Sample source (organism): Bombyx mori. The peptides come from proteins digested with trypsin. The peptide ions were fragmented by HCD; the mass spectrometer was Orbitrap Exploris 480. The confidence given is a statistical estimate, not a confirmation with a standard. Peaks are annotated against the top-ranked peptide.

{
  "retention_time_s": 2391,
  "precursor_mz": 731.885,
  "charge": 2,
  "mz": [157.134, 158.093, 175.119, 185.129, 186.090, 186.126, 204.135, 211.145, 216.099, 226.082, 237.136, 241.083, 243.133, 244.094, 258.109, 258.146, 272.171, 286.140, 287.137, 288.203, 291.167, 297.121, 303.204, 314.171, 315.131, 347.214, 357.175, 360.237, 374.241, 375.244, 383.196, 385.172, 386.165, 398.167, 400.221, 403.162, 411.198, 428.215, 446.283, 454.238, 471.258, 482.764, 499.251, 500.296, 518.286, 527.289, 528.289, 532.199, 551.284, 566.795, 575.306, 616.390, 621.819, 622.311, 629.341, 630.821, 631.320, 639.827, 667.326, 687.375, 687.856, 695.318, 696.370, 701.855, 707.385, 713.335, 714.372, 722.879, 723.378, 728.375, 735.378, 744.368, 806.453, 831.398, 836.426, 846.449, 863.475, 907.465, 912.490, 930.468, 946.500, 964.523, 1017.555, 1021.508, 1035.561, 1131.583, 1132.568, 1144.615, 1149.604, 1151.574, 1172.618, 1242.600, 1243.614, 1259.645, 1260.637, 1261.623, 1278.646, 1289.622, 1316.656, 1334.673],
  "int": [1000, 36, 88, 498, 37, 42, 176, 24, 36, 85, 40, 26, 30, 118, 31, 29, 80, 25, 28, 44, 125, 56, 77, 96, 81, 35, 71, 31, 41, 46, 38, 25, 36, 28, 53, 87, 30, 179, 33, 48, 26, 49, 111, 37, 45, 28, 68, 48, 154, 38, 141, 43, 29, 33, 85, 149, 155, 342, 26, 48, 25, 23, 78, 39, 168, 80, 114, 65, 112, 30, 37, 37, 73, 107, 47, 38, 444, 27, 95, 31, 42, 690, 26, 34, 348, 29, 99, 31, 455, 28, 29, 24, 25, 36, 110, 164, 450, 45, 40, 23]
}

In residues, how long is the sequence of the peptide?
The peptide is 14 residues long.

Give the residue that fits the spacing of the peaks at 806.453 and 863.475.
Measured gap 57.022 versus residue mass 57.021: a match to glycine (G).

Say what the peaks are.
157.13  a_2+
185.13  b_2+
186.13  y_2-H2O+
204.14  y_2+
216.10  EN-CO internal
226.08  EN-H2O internal
243.13  IE internal
244.09  EN internal
258.15  TGV internal
287.14  NAT internal
291.17  y_3+
297.12  ENA-H2O internal
314.17  b_3+
315.13  ENA internal
357.18  IEN internal
400.22  a_4+
428.22  b_4+
471.26  a_5+
482.76  y_9++
499.25  b_5+
518.29  y_10++
551.28  y_5+
566.80  y_11-NH3++
575.31  y_11++
630.82  y_12-H2O++
631.32  y_12-NH3++
639.83  y_12++
687.86  y_13-NH3++
696.37  y_13++
707.39  y_6+
722.88  parent-H2O++
723.38  parent-NH3++
806.45  y_7+
846.45  y_8-NH3+
863.48  y_8+
912.49  b_9+
964.52  y_9+
1017.56  y_10-H2O+
1035.56  y_10+
1131.58  y_11-H2O+
1132.57  y_11-NH3+
1144.62  a_11+
1149.60  y_11+
1172.62  b_11+
1259.65  b_12+
1260.64  y_12-H2O+
1261.62  y_12-NH3+
1278.65  y_12+
1316.66  b_13+

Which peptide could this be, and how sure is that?
AIENATGVRPYSGK
Confidence in the match: very high

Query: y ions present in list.
y2, y3, y5, y6, y7, y8, y9, y10, y11, y12 and y13.

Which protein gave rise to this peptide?
Alanine--tRNA ligase, cytoplasmic (P21894), residues 269 to 282 (other genes whose proteins hold it: 1).

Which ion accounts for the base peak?
m/z 157.134 is a_2+: the first 2 residues (AI), charge 1+, minus CO.

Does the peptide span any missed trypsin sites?
No missed cleavages.